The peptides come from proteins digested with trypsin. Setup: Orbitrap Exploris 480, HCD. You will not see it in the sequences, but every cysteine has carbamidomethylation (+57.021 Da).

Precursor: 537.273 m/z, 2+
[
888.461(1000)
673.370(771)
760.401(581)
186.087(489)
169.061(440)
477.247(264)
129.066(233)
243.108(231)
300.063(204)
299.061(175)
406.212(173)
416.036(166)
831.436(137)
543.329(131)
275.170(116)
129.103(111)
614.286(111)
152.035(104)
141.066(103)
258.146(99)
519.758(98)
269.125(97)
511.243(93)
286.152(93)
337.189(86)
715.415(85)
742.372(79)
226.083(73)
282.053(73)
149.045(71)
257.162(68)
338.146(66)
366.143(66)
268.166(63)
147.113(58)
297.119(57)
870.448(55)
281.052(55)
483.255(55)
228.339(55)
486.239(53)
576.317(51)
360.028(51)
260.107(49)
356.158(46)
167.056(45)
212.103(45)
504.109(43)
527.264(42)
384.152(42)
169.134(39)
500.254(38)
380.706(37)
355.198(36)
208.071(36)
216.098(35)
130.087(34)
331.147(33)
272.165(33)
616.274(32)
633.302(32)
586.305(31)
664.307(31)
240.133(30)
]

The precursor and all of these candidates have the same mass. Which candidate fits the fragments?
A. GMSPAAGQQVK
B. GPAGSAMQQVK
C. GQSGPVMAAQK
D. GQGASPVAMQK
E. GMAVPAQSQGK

D, that is, GQGASPVAMQK. Matched ions (b and y): 1 for A, 1 for B, 4 for C, 13 for D and 3 for E.

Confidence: very high
Assignments: 147.11 = y1; 275.17 = y2; 406.21 = y3; 477.25 = y4; 576.32 = y5; 673.37 = y6; 337.19 = y6^2; 760.40 = y7; 380.71 = y7^2; 831.44 = y8; 888.46 = y9; 186.09 = b2; 243.11 = b3; 129.10 = y1-18; 130.09 = y1-17; 257.16 = y2-18; 258.15 = y2-17; 870.45 = y9-18; 500.25 = y10-17^2; 169.06 = b2-17; 226.08 = b3-17; 297.12 = b4-17; 384.15 = b5-17; 129.07 = int(GA); 216.10 = int(GAS); 260.11 = int(MQ); 268.17 = int(PVA); 355.20 = int(ASPV); 527.26 = int(PVAMQ)